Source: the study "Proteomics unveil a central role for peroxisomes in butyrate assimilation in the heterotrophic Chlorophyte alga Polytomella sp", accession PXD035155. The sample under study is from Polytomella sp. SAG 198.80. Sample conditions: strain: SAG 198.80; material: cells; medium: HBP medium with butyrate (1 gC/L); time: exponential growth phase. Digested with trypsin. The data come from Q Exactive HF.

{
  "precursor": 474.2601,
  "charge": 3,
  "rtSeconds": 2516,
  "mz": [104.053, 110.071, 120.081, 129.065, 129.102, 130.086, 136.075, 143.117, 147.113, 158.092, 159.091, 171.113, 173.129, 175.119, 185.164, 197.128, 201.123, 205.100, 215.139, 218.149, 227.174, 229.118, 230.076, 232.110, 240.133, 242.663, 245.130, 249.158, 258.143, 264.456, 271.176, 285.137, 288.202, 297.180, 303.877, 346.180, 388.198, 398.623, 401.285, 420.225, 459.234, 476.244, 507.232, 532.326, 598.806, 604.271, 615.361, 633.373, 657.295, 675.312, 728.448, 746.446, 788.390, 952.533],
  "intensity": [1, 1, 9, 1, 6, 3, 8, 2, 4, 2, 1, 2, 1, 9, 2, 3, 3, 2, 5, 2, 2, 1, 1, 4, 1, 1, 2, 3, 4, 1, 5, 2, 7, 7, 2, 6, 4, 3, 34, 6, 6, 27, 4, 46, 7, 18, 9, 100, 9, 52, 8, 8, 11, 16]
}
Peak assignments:
175.119	y_1 +R
288.202	y_2 +I
401.285	y_3 +L
532.326	y_4 +M
633.373	y_5 +T
746.446	y_6 +L
388.198	b_3 +KC[+57.0215]V
245.130	b_4 2+ +T
604.271	b_5 +D
675.312	b_6 +A
788.390	b_7 +L
158.092	y_1-NH3
271.176	y_2-NH3
615.361	y_5-H2O
728.448	y_6-H2O
657.295	b_6-H2O
173.129	int. VT-CO
197.128	int. LT-H2O
201.123	int. VT
215.139	int. LT
227.174	int. LI
346.180	int. LTM
104.053	imm. M
Top hit: KC[+57.0215]VTDALTMLIR
Est. probability: 0.99
Also possible: -
Precursor error: +0.5 ppm; Share of listed intensity explained: 71%; Backbone bonds with an ion: 9 of 11; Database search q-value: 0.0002; Precursor neutral mass: 1419.758 Da; Stretches of unproven order: K1-V3